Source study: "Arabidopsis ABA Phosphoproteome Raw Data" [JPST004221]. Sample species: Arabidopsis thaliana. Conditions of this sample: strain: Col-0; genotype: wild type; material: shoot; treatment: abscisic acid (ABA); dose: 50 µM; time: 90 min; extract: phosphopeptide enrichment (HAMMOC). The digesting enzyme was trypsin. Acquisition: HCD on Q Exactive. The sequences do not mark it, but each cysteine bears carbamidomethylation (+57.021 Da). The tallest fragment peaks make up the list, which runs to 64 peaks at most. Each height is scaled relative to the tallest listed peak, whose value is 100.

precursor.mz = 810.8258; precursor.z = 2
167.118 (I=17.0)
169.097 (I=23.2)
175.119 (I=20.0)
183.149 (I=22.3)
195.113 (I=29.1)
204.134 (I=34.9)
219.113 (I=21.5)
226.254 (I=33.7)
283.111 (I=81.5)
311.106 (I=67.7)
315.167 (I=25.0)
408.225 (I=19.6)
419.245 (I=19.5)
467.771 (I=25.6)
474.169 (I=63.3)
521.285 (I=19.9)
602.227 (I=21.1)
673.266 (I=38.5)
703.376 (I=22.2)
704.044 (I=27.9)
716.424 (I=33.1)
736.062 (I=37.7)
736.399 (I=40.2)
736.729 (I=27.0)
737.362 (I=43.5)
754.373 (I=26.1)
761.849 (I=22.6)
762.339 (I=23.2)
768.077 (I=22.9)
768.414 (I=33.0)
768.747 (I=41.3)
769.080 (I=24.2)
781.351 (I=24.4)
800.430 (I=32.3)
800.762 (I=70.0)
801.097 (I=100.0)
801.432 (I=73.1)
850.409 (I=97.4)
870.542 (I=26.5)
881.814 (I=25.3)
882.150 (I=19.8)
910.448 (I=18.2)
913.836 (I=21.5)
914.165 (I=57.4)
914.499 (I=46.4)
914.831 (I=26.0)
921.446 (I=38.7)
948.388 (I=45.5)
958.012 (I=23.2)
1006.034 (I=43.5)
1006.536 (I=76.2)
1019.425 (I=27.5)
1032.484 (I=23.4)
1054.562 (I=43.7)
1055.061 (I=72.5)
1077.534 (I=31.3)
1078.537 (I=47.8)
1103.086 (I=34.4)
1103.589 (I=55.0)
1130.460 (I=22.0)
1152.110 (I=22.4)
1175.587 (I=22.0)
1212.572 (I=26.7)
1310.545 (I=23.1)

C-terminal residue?
Lysine (K).

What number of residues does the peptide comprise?
Length: 13 residues.

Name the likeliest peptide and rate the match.
#1 M(+15.99)YYQAPS(+79.97)EFGFGK | 99%

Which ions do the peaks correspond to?
204.134 -> y2+ | 283.111 -> a2+ | 311.106 -> b2+ | 408.225 -> y4+ | 474.169 -> b3+ | 602.227 -> b4+ | 673.266 -> b5+ | 850.409 -> y8-H3PO4+ | 921.446 -> y9-H3PO4+ | 948.388 -> y8+ | 1019.425 -> y9+ | 1130.460 -> y10-NH3+ | 1212.572 -> y11-H3PO4+ | 1310.545 -> y11+

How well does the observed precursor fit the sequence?
That is an error of +0.2 ppm, since the calculated m/z is 810.8257.

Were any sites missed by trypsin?
No site was missed.

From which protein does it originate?
Protein EARLY RESPONSIVE TO DEHYDRATION 15 (ERD15, Q39096), residues 105 to 117; number of other genes with the same peptide: 1.